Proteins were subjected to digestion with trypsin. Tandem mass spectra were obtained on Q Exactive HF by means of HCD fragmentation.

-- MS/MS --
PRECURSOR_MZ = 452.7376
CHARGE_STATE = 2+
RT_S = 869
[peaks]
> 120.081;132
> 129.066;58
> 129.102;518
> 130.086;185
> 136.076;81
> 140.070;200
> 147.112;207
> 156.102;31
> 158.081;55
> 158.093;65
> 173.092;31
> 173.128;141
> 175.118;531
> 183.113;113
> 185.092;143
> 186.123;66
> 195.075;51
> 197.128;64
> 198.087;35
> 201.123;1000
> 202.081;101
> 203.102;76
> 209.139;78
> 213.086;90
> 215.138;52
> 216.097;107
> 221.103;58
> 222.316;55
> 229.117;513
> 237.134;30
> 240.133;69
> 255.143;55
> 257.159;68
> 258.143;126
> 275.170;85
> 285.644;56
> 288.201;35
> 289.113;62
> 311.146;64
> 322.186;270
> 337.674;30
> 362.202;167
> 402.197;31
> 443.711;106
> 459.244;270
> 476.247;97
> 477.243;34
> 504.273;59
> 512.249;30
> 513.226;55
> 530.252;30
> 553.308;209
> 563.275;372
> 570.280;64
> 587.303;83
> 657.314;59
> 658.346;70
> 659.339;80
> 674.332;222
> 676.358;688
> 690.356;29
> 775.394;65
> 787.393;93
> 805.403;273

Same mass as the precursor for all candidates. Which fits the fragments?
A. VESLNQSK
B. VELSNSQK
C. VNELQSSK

The answer is B, VELSNSQK. Series b and y, matched ions: 6 for A, 8 for B and 2 for C.

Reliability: very strong, 99%
Fragment matches: 147.112 -> y1, 275.170 -> y2, 362.202 -> y3, 476.247 -> y4, 563.275 -> y5, 676.358 -> y6, 805.403 -> y7, 229.117 -> b2, 129.102 -> y1-H2O, 130.086 -> y1-NH3, 257.159 -> y2-H2O, 258.143 -> y2-NH3, 658.346 -> y6-H2O, 659.339 -> y6-NH3, 787.393 -> y7-H2O, 201.123 -> a2, 198.087 -> internal-SQ-H2O, 202.081 -> internal-SN, 216.097 -> internal-SQ, 289.113 -> internal-SNS, 402.197 -> internal-LSNS